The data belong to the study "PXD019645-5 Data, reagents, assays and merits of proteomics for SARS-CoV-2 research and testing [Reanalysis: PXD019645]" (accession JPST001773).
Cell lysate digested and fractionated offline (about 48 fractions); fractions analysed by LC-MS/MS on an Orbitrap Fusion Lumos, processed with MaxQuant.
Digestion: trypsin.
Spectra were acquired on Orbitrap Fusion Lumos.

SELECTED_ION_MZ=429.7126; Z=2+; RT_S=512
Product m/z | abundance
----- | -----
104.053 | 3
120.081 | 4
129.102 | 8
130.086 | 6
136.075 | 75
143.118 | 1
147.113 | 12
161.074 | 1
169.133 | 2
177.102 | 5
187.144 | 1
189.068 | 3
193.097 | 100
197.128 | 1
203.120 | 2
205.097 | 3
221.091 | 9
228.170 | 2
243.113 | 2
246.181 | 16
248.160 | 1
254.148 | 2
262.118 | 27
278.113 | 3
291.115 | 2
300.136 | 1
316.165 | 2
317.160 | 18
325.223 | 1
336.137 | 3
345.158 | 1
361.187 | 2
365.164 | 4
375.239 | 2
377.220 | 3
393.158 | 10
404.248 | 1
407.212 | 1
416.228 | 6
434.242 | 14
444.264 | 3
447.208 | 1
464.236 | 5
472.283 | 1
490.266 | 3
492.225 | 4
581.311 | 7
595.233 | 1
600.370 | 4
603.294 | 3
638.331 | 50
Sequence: GYGFGMVK (prob. 99%)
Modified residues: none
Calculated monoisotopic mass: 857.4106 Da
Precursor mass error: +0.1 ppm
Explained intensity: 82%
Backbone bonds with an ion: 6 of 7
Order taken from the database: G1-Y2
Peak labels:
| m/z | ion |
|---|---|
| 193.097 | a2 |
| 136.075 | Y immonium |
| 638.331 | y6 |
| 262.118 | int. GFG |
| 246.181 | y2 |
| 434.242 | y4 |
| 147.113 | y1 |
| 393.158 | int. GFGM |
| 221.091 | b2 |
| 129.102 | y1-H2O |
| 581.311 | y5 |
| 130.086 | y1-NH3 |
| 177.102 | int. GF-CO |
| 120.081 | F immonium |
| 205.097 | int. GF |
| 377.220 | y3 |
| 189.068 | int. GM |
| 278.113 | b3 |
| 104.053 | M immonium |
| 336.137 | int. FGM |
| 228.170 | y2-H2O |
| 161.074 | int. GM-CO |
| 595.233 | b6-H2O |